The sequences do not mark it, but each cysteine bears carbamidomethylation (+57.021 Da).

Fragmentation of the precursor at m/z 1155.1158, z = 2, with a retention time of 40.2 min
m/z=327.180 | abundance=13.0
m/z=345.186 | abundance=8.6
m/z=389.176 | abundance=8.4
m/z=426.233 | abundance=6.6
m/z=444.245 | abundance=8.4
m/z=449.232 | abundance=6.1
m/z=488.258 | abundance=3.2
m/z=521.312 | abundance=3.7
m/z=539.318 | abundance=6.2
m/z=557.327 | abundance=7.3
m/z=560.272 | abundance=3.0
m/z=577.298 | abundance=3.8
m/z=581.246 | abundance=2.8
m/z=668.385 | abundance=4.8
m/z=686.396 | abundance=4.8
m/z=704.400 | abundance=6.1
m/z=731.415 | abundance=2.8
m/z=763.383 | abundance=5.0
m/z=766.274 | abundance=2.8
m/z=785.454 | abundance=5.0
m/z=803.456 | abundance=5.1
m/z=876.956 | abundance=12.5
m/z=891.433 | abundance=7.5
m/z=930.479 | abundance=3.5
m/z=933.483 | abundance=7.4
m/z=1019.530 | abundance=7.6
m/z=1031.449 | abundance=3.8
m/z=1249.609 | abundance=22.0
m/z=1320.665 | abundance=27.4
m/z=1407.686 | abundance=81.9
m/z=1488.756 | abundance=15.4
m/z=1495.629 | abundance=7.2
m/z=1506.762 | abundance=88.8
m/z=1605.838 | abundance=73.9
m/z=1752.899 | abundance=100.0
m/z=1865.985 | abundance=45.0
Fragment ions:
- 449.232: y4
- 577.298: y5 +Q
- 763.383: y6 +W
- 891.433: y7 +Q
- 1019.530: y8 +K
- 1249.609: y10 +TE
- 1320.665: y11 +A
- 1407.686: y12 +S
- 1506.762: y13 +V
- 1605.838: y14 +V
- 1752.899: y15 +F
- 876.956: y15++
- 1865.985: y16 +L
- 933.483: y16++
- 444.245: b5
- 557.327: b6 +L
- 704.400: b7 +F
- 803.456: b8 +V
- 560.272: y5-NH3
- 1488.756: y13-H2O
- 426.233: b5-H2O
- 539.318: b6-H2O
- 686.396: b7-H2O
- 785.454: b8-H2O
Peptide candidates: {"GSTVVLFVVSATEKQWQSSQK": "99%"}
Modified residues: none
Molecular formula: C103H165N27O33
Error: +4.6 ppm
Matched intensity: 90%
Protein: PsbP domain-containing protein 6, chloroplastic (PPD6, Q9LXX5)
Location: 231-251
Neutral mass: 2308.217 Da
Stretches of unproven order: G1-V5, T12-E13, S18-K21

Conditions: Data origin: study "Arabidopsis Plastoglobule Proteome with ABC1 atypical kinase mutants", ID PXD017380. Taxonomy: Arabidopsis thaliana. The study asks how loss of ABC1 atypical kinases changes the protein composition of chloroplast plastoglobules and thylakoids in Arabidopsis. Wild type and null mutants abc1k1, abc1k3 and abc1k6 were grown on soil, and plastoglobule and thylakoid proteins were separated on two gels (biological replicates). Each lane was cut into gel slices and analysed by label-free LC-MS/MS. Sample details: strain: Col-0; time: 2.5 weeks growth; medium: soil, 16 hour photoperiod. The protease here was trypsin. Recorded on Q Exactive.